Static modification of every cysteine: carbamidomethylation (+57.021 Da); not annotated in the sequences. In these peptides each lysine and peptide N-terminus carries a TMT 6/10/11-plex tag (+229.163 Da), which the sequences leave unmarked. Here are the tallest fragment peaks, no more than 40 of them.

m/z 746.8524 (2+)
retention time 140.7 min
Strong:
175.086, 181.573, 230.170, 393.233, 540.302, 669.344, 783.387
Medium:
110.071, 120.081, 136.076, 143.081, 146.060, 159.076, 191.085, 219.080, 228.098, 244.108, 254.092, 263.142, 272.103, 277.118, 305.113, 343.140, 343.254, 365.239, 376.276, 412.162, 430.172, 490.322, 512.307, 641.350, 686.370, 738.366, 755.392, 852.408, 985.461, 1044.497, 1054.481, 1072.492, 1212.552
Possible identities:
1) YFENW[+15.9949]SASMI | probable, 90%
Mods: oxidation on W5; Chemical formula: C66[13C]4H98N13[15N]O20S; Theoretical neutral mass: 1491.6907 Da; Share of listed intensity explained: 68%; Backbone bonds with an ion: 7 of 9; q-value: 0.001; Observed mass: 1491.690 Da; Order not fixed by the main ion series: A7-S8, M9-I10
Explained peaks:
| m/z | ion |
|---|---|
| 120.081 | imm. F |
| 136.076 | imm. Y |
| 159.076 | int SA |
| 191.085 | int SM-CO |
| 219.080 | int SM |
| 230.170 | intact tag |
| 263.142 | y2 |
| 277.118 | int FE |
| 365.239 | a1 |
| 393.233 | b1 |
| 512.307 | a2 |
| 540.302 | b2 |
| 641.350 | a3 |
| 669.344 | b3 |
| 755.392 | a4 |
| 783.387 | b4 |
| 985.461 | b5 |
| 1044.497 | a6 |
| 1054.481 | b6-H2O |
| 1072.492 | b6 |
| 1212.552 | b8-H2O |

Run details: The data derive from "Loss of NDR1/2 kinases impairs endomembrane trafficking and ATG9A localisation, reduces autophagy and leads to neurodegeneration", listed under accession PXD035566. The biological source of the sample is Mus musculus. Recorded for this sample: strain: C57BL/6J background; material: hippocampus; time: postnatal day 20; extract: total proteome (phospho-enrichment flow-through), high-pH reversed-phase fraction; tmt mix: 5 control and 5 Ndr1/2 double knockout hippocampi; fraction: high-pH fraction 4. Protease for the digest: trypsin. The instrument was Orbitrap Eclipse, and the fragmentation method was HCD.